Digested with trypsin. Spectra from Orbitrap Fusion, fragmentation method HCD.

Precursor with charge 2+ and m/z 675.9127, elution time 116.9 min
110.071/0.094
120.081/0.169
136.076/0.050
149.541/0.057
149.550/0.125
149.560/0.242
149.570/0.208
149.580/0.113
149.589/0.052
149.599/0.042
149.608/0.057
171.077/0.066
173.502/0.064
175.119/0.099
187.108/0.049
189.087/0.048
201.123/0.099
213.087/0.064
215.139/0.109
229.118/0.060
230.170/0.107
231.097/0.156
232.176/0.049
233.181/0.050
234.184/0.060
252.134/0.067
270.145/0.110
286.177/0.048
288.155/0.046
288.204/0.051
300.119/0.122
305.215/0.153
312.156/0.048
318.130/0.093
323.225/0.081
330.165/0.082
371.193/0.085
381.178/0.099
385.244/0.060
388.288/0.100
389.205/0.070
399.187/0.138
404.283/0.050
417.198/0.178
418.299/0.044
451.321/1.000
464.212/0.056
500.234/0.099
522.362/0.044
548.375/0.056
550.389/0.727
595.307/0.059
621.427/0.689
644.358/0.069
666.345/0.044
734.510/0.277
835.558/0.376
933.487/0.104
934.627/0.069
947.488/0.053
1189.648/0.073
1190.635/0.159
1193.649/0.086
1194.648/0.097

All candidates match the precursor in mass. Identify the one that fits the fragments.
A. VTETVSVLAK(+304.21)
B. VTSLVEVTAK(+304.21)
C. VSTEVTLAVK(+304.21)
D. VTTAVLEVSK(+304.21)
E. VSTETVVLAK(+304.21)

C (VSTEVTLAVK(+304.21)).

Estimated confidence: 99%
Peak labels: 451.321 (y1 +K(+304.21)); 550.389 (y2 +V); 621.427 (y3 +A); 734.510 (y4 +L); 835.558 (y5 +T); 934.627 (y6 +V); 187.108 (b2 +VS); 288.155 (b3 +T); 417.198 (b4 +E); 270.145 (b3-H2O); 399.187 (b4-H2O); 389.205 (a4); 171.077 (int(ST-H2O)); 189.087 (int(ST)); 201.123 (int(VT)); 213.087 (int(TE-H2O)); 215.139 (int(TL)); 229.118 (int(EV)); 231.097 (int(TE)); 286.177 (int(TLA)); 300.119 (int(STE-H2O)); 312.156 (int(TEV-H2O)); 318.130 (int(STE)); 330.165 (int(TEV)); 385.244 (int(VTLA)); 305.215 (intact tag)